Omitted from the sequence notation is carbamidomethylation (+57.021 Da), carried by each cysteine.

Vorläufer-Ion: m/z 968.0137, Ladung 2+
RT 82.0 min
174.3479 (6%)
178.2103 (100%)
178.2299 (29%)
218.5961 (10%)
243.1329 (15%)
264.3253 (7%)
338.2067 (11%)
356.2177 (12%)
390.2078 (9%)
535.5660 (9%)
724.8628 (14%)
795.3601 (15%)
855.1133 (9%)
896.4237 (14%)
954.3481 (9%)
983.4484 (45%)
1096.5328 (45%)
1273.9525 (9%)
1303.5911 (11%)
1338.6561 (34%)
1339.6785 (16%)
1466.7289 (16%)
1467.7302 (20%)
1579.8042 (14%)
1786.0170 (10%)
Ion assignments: 390.21 (y3 +TNR), 795.36 (y6 +FEE), 896.42 (y7 +T), 983.45 (y8 +S), 1096.53 (y9 +L), 1338.66 (y10 +K(gg)), 1466.73 (y11 +Q), 1579.80 (y12 +L), 243.13 (b2 +EL), 356.22 (b3 +L), 724.86 (y11-H2O++), 338.21 (b3-H2O), 1467.73 (y11 isotope)
Top candidate: ELLLQK(gg)LSTFEETNR (confidence 99%)
PTMs: a diglycine remnant of ubiquitin on K6; Molecular formula: C84H139N23O29; Monoisotopic mass: 1934.0109 Da; Mass error: +1.0 ppm; Bonds covered: 9 of 14; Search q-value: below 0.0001; Taxon: Homo sapiens; Observed mass: 1934.013 Da; Order not fixed by the main ion series: E1-L2, F10-E12, T13-R15

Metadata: This one is from Homo sapiens. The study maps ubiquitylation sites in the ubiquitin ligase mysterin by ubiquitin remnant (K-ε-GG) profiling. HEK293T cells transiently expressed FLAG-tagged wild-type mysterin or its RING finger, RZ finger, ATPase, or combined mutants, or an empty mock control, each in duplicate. The sample: strain: HEK293T; material: cells; genotype: mysterin wild type overexpression; extract: K-ε-GG ubiquitin remnant peptide enrichment. The sample was digested using trypsin. Note that the data were acquired on Orbitrap Fusion Lumos with HCD fragmentation.